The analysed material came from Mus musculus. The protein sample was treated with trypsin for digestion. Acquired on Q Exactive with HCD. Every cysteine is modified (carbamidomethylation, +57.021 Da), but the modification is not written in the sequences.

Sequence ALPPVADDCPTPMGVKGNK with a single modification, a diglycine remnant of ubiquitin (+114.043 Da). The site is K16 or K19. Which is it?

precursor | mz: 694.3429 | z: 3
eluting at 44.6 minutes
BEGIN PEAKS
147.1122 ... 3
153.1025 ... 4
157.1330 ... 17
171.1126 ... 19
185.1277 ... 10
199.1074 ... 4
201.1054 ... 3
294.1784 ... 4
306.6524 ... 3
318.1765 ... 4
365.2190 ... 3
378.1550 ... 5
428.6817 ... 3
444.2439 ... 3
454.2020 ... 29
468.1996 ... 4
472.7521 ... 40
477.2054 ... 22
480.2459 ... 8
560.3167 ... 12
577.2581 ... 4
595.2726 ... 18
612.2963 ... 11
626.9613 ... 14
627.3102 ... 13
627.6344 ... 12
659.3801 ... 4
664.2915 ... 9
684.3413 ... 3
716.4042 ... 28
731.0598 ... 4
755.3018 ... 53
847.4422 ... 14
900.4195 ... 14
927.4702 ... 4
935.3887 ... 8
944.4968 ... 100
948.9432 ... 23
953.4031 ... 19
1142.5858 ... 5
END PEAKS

A fit to y1 at 147.1122 and y3 at 318.1765 is obtained with K16 and not with K19. The modification lies on K16, hence ALPPVADDCPTPMGVK(+114.04)GNK.

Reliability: 99%
Peak assignments:
147.1122	y1
157.1330	a2
171.1126	VA internal
185.1277	b2
199.1074	PT internal
294.1784	PPV internal
318.1765	y3
365.2190	PPVA internal
472.7521	y8^2
480.2459	PPVAD internal
560.3167	y4
595.2726	PPVADD internal
659.3801	y5
716.4042	y6
847.4422	y7
900.4195	y16^2
927.4702	y8-NH3
944.4968	y8
948.9432	y17^2
1142.5858	y10